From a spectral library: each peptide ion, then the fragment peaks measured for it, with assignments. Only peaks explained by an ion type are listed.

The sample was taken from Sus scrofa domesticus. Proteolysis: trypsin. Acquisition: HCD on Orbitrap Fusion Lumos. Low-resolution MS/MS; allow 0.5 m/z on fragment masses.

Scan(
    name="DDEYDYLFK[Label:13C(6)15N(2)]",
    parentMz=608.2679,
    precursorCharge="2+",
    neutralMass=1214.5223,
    peak_list=[(856.3, 100.0, "y6"), (231.1, 91.1, "b2"), (985.4, 81.4, "y7"), (693.3, 71.7, "y5"), (857.3, 60.0, "y6 13C"), (986.3, 50.7, "y7 13C"), (302.2, 42.5, "y2"), (578.2, 41.3, "y4"), (136.0, 39.5, "Y immonium"), (155.1, 32.7, "y1"), (360.1, 28.7, "b3"), (120.1, 24.1, "F immonium"), (415.3, 21.6, "y3"), (694.2, 21.3, "y5 13C"), (967.4, 18.8, "y7-H2O")]
)
Conf.: 0.99

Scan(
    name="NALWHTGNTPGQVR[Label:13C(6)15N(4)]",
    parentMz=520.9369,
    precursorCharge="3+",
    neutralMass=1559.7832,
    peak_list=[(566.3, 100.0, "y5"), (283.8, 57.3, "y5(2+)"), (688.4, 45.5, "y12(2+)"), (158.1, 40.3, "a2"), (186.1, 26.7, "b2"), (631.9, 25.5, "y11(2+)"), (538.6, 25.2, "y10(2+)"), (939.4, 21.7, "y9"), (567.3, 19.2, "y5 13C"), (469.3, 18.2, "y4"), (838.3, 14.0, "y8"), (894.4, 11.8, "b8"), (667.3, 9.9, "y6"), (839.3, 9.3, "y8 13C"), (299.1, 8.9, "b3"), (781.3, 8.9, "y7"), (185.2, 8.0, "y1")]
)
Conf.: 0.99